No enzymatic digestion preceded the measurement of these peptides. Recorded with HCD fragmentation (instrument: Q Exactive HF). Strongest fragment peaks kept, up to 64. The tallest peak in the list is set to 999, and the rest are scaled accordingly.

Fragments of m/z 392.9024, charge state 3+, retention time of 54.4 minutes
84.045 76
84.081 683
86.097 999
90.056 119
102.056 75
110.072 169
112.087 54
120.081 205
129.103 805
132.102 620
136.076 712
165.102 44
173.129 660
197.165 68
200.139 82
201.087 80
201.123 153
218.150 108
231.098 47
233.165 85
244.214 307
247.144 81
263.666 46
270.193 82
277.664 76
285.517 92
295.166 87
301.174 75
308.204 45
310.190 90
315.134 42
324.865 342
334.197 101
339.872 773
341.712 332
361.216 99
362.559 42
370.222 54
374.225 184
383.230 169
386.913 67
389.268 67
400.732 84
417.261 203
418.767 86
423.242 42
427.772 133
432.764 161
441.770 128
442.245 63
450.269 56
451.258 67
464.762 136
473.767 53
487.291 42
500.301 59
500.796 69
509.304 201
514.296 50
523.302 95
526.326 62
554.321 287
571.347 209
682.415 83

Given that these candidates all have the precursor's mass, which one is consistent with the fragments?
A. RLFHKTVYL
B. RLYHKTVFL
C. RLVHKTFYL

It is A, RLFHKTVYL. The b and y ions that match come to 10 for A, 3 for B and 5 for C.

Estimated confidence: near certain
Fragment ions: immonium K-NH3 = 84.081, immonium L/I = 86.097, immonium H = 110.072, immonium R-NH3 = 112.087, immonium F = 120.081, y1 = 132.102, immonium Y = 136.076, b2 = 270.193, b4 2+ = 277.664, y2 = 295.166, b5 2+ = 341.712, b6-H2O 2+ = 383.230, a3 = 389.268, b3 = 417.261, b7-H2O 2+ = 432.764, b7 2+ = 441.770, b8-H2O 2+ = 514.296, b8 2+ = 523.302, a4 = 526.326, b4 = 554.321, b5 = 682.415